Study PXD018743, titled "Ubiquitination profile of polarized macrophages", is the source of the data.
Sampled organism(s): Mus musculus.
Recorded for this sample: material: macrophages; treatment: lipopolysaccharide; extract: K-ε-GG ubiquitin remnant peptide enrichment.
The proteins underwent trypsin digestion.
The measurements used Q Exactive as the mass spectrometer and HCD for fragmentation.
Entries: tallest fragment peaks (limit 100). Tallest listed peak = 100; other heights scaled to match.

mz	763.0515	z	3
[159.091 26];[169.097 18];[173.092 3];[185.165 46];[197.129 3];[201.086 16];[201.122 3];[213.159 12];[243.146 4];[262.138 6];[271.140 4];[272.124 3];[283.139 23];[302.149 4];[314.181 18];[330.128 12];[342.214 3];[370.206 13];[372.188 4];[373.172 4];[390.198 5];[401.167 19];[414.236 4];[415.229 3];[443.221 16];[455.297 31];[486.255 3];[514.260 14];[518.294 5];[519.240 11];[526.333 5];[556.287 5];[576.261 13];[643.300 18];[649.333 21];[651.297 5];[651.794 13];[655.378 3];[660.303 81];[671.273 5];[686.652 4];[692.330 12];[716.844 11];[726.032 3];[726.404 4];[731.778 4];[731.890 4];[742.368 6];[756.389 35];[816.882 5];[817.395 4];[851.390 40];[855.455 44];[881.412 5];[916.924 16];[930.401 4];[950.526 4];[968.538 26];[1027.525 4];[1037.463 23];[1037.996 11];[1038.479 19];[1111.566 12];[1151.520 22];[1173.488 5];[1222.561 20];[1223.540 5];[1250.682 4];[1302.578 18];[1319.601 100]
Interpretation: LVK(+114.04)AEAEIPANWSDMKQDK
Confidence: 99%
Other candidates: none close
Modifications: a diglycine remnant of ubiquitin on K3
Chemical formula: C99H159N27O33S
Calculated monoisotopic mass: 2286.1314 Da
Precursor mass error: +0.5 ppm
Explained intensity: 83%
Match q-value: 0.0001
Protein: Protein mono-ADP-ribosyltransferase PARP14 (Parp14, Q2EMV9)
Species: Mus musculus
Neutral mass: 2286.133 Da
Stretches of unproven order: L1-V2, S13-D14, D18-K19
Peak annotations:
262.138: y2
390.198: y3
518.294: y4
649.333: y5
851.390: y7
1037.463: y8
519.240: y8 2+
1151.520: y9
576.261: y9 2+
1222.561: y10
1319.601: y11
660.303: y11 2+
716.844: y12 2+
816.882: y14 2+
881.412: y15 2+
916.924: y16 2+
1037.996: y17 2+
692.330: y17 3+
213.159: b2
455.297: b3
526.333: b4
655.378: b5
726.404: b6
855.455: b7
968.538: b8
1250.682: b11
372.188: y3-H2O
373.172: y3-NH3
1302.578: y11-NH3
651.297: y11-H2O 2+
651.794: y11-NH3 2+
950.526: b8-H2O
185.165: a2
169.097: internal PA
173.092: internal AE-CO
201.086: internal AE
272.124: internal AEA
283.139: internal PAN
314.181: internal K(+114.04)A
330.128: internal EAE
342.214: internal VK(+114.04)
401.167: internal AEAE
443.221: internal K(+114.04)AE
514.260: internal K(+114.04)AEA
671.273: internal PANWSD
159.091: immonium W